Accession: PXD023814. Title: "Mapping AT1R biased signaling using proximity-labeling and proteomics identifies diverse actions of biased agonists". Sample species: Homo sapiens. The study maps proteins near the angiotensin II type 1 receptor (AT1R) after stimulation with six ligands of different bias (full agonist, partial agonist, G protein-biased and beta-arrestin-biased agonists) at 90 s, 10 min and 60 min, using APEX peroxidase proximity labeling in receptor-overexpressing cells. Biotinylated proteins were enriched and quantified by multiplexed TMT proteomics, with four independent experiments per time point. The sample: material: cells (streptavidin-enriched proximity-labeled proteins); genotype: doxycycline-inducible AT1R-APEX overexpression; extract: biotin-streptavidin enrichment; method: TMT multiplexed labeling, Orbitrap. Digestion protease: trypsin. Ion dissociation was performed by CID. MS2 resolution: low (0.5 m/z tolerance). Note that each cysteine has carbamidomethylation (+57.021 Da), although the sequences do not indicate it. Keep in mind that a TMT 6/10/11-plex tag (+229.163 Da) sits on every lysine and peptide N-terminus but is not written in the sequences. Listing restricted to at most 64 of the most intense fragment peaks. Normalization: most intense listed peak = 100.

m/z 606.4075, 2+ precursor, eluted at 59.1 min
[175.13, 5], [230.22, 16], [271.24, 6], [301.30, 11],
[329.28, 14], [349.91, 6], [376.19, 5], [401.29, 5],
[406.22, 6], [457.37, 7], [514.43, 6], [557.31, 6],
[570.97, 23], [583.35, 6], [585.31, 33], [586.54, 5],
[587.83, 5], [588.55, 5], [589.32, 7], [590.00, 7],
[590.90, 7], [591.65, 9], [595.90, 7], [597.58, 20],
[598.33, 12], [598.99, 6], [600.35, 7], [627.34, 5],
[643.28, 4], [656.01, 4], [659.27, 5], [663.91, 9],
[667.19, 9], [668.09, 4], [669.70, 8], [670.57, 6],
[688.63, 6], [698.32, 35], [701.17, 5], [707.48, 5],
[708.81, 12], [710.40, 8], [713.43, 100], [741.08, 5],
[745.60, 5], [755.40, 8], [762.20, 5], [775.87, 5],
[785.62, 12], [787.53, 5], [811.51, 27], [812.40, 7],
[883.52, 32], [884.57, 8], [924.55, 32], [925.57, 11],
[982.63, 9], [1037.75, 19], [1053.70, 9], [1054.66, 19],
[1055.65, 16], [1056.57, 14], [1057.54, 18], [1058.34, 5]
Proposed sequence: VQQILLLR (confidence 0.99)
PTMs: only the fixed ones; Formula: C53[13C]4H103N14[15N]O13; Error: +3.3 ppm; Backbone bonds with an ion: 7 of 7; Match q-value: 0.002; Residues whose order the peaks leave open: none
Labelled peaks: b4 = 698.32, b3 = 585.31, y7 = 883.52, b6 = 924.55, b5 = 811.51, parent-H2O++ = 597.58, b7 = 1037.75, b1 = 329.28, parent-NH3++ = 598.33, a1 = 301.30, b6 isotope = 925.57, y7 isotope = 884.57, y6 = 755.40, b5 isotope = 812.40, b2 = 457.37, y4 = 514.43, a3 = 557.31, y1 = 175.13, y5 = 627.34, y3 = 401.29